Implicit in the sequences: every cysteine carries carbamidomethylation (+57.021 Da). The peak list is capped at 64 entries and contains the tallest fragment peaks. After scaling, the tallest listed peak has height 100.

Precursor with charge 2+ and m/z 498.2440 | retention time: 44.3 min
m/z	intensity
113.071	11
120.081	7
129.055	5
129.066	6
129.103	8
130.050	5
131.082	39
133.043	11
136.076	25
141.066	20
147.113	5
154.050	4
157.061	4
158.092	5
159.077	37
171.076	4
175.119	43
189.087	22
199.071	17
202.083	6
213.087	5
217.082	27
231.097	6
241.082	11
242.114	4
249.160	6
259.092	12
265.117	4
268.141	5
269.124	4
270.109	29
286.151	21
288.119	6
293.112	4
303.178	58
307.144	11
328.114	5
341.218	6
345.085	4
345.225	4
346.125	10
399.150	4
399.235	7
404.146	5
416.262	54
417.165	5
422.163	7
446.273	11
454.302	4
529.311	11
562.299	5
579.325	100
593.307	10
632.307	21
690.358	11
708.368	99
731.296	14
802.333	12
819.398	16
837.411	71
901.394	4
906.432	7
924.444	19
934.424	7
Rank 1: ASEEYIQR
Certainty: 0.99
Mods: none
Chemical formula: C42H66N12O16
Monoisotopic mass: 994.4720 Da
Precursor error: +1.5 ppm
Explained intensity: 78%
Backbone bonds with an ion: 7 of 7
Neutral mass: 994.473 Da
Residues the ladder does not order: none
Matched peaks: y1 at 175.119 | y2 at 303.178 | y3 at 416.262 | y4 at 579.325 | y5 at 708.368 | y6 at 837.411 | y7 at 924.444 | b2 at 159.077 | b3 at 288.119 | b4 at 417.165 | y1-NH3 at 158.092 | y2-NH3 at 286.151 | y3-NH3 at 399.235 | y4-NH3 at 562.299 | y5-H2O at 690.358 | y6-H2O at 819.398 | y7-H2O at 906.432 | b2-H2O at 141.066 | b3-H2O at 270.109 | b4-H2O at 399.150 | a2 at 131.082 | int. SE-CO at 189.087 | int. SE-H2O at 199.071 | int. SE at 217.082 | int. EE-CO at 231.097 | int. EE-H2O at 241.082 | int. EE at 259.092 | int. EY-CO at 265.117 | int. EY at 293.112 | int. SEE-H2O at 328.114 | int. SEE at 346.125 | Y immonium at 136.076

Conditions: The specimen is from Homo sapiens. Conditions of this sample: strain: HEK293T; material: cells; method: Q Exactive, data-dependent MS/MS. Enzyme: trypsin. Tandem mass spectra were obtained by HCD.